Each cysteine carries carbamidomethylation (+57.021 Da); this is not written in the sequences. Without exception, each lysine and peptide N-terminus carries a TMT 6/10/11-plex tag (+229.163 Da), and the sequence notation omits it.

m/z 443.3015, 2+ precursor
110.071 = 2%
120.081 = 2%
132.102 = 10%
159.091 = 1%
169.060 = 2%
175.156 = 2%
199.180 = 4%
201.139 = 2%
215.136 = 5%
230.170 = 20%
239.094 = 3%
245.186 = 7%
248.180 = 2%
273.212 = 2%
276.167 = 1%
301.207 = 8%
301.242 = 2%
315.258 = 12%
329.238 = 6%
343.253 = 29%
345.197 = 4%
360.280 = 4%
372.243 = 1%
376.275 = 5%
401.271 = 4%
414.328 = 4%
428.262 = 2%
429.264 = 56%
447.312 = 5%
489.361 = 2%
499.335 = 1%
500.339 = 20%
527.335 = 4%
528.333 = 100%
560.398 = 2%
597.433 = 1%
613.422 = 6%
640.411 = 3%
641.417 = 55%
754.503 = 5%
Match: AVGALII (prob. 25%); alternatively AVGALLL (prob. 25%); alternatively AVGAIIL (prob. 25%)
Neutral mass: 884.588 Da
Fragment annotation for the leading candidate: y1 132.102, whole tag 230.170, y2 245.186, a1 273.212, b1 301.207, a4 500.339, b4 528.333, a5 613.422, b5 641.417, b6 754.503

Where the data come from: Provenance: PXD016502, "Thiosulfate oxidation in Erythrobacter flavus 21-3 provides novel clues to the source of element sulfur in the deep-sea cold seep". Species of origin: Qipengyuania flava. The study asks how the cold-seep bacterium Erythrobacter flavus 21-3, which lacks the Sox complex, oxidises thiosulfate and makes zero-valent sulfur. TMT proteomics compared cells grown in 2216E medium with or without 40 mM thiosulfate, harvested at 18 h and 36 h, in three biological replicates. Candidate genes were then tested with knockout mutants. Digestion of the proteins employed trypsin. Instrument = Q Exactive Plus; fragmentation = HCD.